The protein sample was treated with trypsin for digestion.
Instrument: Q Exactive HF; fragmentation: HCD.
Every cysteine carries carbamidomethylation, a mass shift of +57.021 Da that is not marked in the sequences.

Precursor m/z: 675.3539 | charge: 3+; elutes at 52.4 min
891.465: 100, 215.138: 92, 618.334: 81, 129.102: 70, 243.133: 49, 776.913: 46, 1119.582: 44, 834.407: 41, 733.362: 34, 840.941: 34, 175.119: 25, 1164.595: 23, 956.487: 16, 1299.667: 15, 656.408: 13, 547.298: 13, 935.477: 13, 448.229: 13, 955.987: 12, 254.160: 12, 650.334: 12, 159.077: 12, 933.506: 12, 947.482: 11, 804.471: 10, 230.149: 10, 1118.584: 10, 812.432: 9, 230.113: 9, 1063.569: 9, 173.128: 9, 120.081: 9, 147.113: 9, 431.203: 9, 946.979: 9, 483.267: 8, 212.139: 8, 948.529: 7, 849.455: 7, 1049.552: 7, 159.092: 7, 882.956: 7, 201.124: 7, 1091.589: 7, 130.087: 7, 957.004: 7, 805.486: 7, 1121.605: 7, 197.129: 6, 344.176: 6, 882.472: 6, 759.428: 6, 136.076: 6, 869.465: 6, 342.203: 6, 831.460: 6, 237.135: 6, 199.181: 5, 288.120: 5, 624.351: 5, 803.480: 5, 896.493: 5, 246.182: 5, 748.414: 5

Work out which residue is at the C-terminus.
Residue: arginine (R).

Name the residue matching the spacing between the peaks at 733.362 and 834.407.
The spacing of 101.045 matches threonine (T), whose residue mass is 101.048.

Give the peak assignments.
159.08,int(TG)
159.09,immonium W
173.13,int(TV-CO)
175.12,y1
201.12,int(TV)
215.14,a2
230.11,int(TGA)
243.13,b2
254.16,int(PR)
288.12,int(ETG)
431.20,y3-NH3
448.23,y3
547.30,y4
618.33,y5
650.33,y12^2
733.36,y6
776.91,y14^2
812.43,y15^2
834.41,y7
840.94,y16^2
882.96,y17-NH3^2
891.47,y17^2
946.98,y18-H2O^2
947.48,y18-NH3^2
955.99,y18^2
956.49,y18^2 M+1
1091.59,b11
1299.67,y12

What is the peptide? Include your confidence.
LETGAPRPPATVTN(deam)AVSWR [very strong, 99%]

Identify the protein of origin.
AP-1 complex subunit mu-1 (Ap1m1, P35585), residues 142 to 160.

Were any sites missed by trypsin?
None present.